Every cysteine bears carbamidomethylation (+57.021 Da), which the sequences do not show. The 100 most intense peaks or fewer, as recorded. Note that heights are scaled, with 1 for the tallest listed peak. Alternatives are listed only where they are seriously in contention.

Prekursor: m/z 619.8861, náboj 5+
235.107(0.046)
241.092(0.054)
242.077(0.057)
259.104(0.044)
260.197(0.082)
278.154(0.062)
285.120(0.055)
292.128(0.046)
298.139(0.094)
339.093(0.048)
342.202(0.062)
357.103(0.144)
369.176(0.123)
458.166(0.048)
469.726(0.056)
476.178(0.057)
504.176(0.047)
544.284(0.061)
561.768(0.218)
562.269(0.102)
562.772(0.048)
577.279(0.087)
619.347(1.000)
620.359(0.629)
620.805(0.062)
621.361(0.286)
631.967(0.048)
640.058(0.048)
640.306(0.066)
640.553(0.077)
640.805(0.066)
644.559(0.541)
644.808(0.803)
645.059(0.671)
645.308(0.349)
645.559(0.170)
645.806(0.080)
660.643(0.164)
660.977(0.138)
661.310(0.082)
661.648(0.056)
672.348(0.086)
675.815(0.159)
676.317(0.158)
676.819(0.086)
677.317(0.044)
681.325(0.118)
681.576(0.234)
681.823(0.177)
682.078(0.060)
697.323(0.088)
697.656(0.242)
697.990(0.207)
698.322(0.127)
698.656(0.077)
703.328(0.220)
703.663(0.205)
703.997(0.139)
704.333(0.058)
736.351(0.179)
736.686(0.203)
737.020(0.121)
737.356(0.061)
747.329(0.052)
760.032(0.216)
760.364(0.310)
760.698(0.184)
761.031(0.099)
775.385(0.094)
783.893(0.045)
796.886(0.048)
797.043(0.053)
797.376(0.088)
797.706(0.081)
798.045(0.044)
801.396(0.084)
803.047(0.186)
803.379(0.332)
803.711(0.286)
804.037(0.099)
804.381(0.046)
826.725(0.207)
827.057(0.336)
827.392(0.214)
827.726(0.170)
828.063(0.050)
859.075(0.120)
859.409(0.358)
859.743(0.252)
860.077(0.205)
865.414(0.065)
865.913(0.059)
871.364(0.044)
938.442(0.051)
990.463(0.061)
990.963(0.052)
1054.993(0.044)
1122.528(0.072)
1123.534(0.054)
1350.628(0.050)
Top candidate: GNSDFPAEAVQSYHNKPMPSHEQNASPR
Match confidence: almost certain
Alternatives: none
Modified residues: none; Calculated mass: 3094.3951 Da; Cleavages seen: 15 of 27; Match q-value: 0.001; Protein match: Death-associated protein 1 (NEZAVI_LOCUS3767, A0A9P0EFV4); Position in protein: 66-93; Organism: Nezara viridula
Peak labels: 859.409 y23(3+) M+1 | 827.057 y22(3+) M+1 | 803.379 y21(3+) M+1 | 760.364 y20(3+) M+1 | 803.711 y21(3+) M+2 | 859.743 y23(3+) M+2 | 703.328 y18(3+) | 561.768 y10(2+) | 760.032 y20(3+) | 827.392 y22(3+) M+2 | 826.725 y22(3+) | 703.663 y18(3+) M+1 | 860.077 y23(3+) M+3 | 736.686 y19(3+) M+1 | 803.047 y21(3+) | 760.698 y20(3+) M+2 | 736.351 y19(3+) | 827.726 y22(3+) M+3 | 660.643 y17(3+) | 675.815 y12(2+) | 676.317 y12(2+) M+1 | 357.103 b4-NH3 | 703.997 y18(3+) M+2 | 660.977 y17(3+) M+1 | 369.176 internal PAEA | 737.020 y19(3+) M+2 | 859.075 y23(3+) | 562.269 y10(2+) M+1 | 761.031 y20(3+) M+3 | 298.139 internal PAE | 577.279 y15(3+) | 676.819 y12(2+) M+2 | 672.348 y6 | 661.310 y17(3+) M+2 | 1122.528 y10 | 865.414 y15(2+) | 737.356 y19(3+) M+3 | 990.463 y17(2+) | 544.284 y5 | 865.913 y15(2+) M+1 | 704.333 y18(3+) M+3 | 242.077 b3-NH3 | 469.726 y8(2+) | 661.648 y17(3+) M+3 | 241.092 b3-H2O | 1123.534 y10 M+1 | 990.963 y17(2+) M+1 | 938.442 y8 | 1350.628 y12 | 796.886 y14(2+) | 562.772 y10(2+) M+2 | 504.176 b5-NH3 | 871.364 b9-H2O | 677.317 y12(2+) M+3 | 259.104 b3

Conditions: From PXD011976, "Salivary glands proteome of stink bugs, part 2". This sample is of Nezara viridula origin. Sample conditions: material: salivary glands; sex and stage: mature female; extract: soluble protein extract, trypsin digest. Protease for the digest: trypsin. Spectra were acquired on Q Exactive Plus.